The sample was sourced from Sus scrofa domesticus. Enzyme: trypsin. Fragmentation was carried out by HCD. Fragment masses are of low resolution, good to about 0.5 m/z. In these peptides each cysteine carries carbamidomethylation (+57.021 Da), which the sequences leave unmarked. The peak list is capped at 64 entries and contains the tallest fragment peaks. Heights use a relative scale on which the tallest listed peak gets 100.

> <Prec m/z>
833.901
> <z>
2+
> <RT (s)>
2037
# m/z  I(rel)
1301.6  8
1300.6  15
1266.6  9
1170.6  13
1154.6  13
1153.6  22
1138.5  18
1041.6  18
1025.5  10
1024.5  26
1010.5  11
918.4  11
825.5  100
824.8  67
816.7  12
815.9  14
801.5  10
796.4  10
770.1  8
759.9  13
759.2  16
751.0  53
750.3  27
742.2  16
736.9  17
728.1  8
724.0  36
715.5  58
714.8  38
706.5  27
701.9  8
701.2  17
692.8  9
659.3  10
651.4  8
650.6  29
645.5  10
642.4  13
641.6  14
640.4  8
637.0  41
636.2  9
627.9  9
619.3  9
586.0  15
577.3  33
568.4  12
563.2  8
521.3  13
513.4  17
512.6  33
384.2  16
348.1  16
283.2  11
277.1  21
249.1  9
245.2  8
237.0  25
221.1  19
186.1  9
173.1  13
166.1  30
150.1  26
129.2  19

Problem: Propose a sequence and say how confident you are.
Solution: QGNTKQRIDEFEAM
Reliability: firm, 99%

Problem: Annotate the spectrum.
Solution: 150.1 y1, 186.1 b2, 221.1 y2, 283.2 b3-NH3, 384.2 b4-NH3, 586.0 b10(2+), 640.4 b6-NH3, 724.0 b12(2+), 770.1 y13(2+), 796.4 b7-NH3, 824.8 p-H2O(2+), 1010.5 y8, 1024.5 b9-NH3, 1025.5 b9-NH3 M+1, 1041.6 b9, 1138.5 y9, 1153.6 b10-NH3, 1154.6 b10-NH3 M+1, 1170.6 b10, 1266.6 y10, 1300.6 b11-NH3, 1301.6 b11-NH3 M+1

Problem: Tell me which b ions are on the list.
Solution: b2, b9, b10 and b12.